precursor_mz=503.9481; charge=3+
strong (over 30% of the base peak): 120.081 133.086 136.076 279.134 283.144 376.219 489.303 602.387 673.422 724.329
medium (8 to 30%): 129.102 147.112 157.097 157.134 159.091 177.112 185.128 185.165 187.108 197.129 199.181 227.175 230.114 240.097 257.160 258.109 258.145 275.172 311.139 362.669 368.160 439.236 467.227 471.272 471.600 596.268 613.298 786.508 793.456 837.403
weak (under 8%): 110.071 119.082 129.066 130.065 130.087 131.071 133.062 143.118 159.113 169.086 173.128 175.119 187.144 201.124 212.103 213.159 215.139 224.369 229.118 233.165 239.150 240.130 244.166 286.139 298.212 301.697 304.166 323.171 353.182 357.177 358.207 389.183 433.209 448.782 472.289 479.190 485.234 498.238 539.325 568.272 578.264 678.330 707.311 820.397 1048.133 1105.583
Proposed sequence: YFGVEQLALLTQK - near certain
Mods: none
Molecular formula: C71H112N16O20
Theoretical neutral mass: 1508.8239 Da
Mass error: -0.9 ppm
Explained intensity: 72%
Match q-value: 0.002
Order not fixed by the main ion series: Y1-F2
Fragment ions: 147.112 [y1], 275.172 [y2], 376.219 [y3], 489.303 [y4], 602.387 [y5], 301.697 [y5(2+)], 673.422 [y6], 786.508 [y7], 311.139 [b2], 368.160 [b3], 467.227 [b4], 596.268 [b5], 724.329 [b6], 129.102 [y1-H2O], 130.087 [y1-NH3], 257.160 [y2-H2O], 258.145 [y2-NH3], 358.207 [y3-H2O], 448.782 [y8-H2O(2+)], 578.264 [b5-H2O], 283.144 [a2], 439.236 [a4], 568.272 [a5], 157.097 [internal GV], 157.134 [internal LA-CO], 185.128 [internal LA], 187.144 [internal LT-CO], 197.129 [internal LT-H2O], 199.181 [internal LL-CO], 201.124 [internal VE-CO], 212.103 [internal TQ-H2O], 215.139 [internal LT], 227.175 [internal LL], 229.118 [internal VE], 230.114 [internal TQ], 240.097 [internal EQ-H2O], 258.109 [internal EQ], 286.139 [internal GVE], 298.212 [internal LAL], 304.166 [internal FGV], 357.177 [internal VEQ], 433.209 [internal FGVE], 120.081 [imm F], 136.076 [imm Y]

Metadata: The sample was taken from Arabidopsis thaliana. The sample: strain: Col-0; material: root; treatment: biotin 150 µM, 1 h; extract: streptavidin pull-down of biotinylated proteins. Digestion enzyme: trypsin. Instrument of acquisition: Q Exactive HF. The software merged each recognised isotope cluster into one peak at charge 1.